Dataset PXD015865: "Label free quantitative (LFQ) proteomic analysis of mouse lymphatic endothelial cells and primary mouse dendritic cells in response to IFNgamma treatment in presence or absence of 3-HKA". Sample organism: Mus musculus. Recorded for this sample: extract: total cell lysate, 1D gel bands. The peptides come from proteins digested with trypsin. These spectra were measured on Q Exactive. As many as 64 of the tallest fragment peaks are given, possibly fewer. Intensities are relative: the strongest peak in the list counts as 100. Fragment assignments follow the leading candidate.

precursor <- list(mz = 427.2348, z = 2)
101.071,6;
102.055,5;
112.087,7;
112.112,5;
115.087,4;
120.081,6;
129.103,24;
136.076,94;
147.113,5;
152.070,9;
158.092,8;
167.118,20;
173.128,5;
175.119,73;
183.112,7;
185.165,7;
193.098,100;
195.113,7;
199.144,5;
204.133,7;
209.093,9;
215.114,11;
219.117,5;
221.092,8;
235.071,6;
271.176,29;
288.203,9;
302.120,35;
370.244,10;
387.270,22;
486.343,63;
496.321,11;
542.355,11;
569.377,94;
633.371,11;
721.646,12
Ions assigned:
112.09,immonium R-17
136.08,immonium Y
158.09,y1-17
175.12,y1
193.10,a2
199.14,int VV
221.09,b2
271.18,y2-17
288.20,y2
370.24,y3-17
387.27,y3
486.34,y4
569.38,y5-64
633.37,y5
Best match: GYM(ox)VVLR
Assignment confidence: 99%
PTMs: oxidation on M3
Calculated monoisotopic mass: 852.4528 Da
Mass error: +2.7 ppm
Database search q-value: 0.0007
Protein match: Cytochrome b-245 chaperone 1 (Cybc1, Q3TYS2)
Organism: Mus musculus
Order not shown by the fragments: G1-Y2